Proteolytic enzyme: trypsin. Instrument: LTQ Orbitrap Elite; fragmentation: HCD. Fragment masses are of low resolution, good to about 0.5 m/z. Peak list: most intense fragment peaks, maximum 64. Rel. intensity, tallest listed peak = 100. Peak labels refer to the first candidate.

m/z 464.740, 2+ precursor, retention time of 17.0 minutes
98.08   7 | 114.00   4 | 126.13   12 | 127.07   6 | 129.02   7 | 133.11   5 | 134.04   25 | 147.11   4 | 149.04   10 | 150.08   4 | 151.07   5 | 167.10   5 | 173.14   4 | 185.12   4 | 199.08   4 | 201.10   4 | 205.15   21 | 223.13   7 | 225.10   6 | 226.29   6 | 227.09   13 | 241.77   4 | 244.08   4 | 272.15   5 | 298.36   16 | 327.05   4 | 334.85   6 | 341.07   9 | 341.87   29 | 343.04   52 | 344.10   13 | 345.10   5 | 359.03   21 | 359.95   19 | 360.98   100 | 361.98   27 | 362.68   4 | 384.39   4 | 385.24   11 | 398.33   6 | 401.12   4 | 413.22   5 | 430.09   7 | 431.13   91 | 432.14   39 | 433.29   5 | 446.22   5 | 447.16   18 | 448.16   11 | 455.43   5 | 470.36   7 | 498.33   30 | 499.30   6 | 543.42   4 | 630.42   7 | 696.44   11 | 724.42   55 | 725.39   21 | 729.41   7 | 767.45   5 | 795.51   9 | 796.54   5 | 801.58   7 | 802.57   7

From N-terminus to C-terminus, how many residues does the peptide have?
The peptide is 8 residues long.

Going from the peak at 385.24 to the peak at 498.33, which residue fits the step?
The spacing comes out at 113.09. That corresponds to leucine or isoleucine (L/I), residue mass 113.08.

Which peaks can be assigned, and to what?
134.04 -> y1; 205.15 -> y2; 431.13 -> y4; 385.24 -> b3; 498.33 -> b4; 298.36 -> b5++; 724.42 -> b6; 795.51 -> b7; 413.22 -> y4-H2O; 470.36 -> a4; 696.44 -> a6; 767.45 -> a7; 499.30 -> b4 M+1; 725.39 -> b6 M+1; 796.54 -> b7 M+1

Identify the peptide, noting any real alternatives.
LRDIPEAD [fairly high]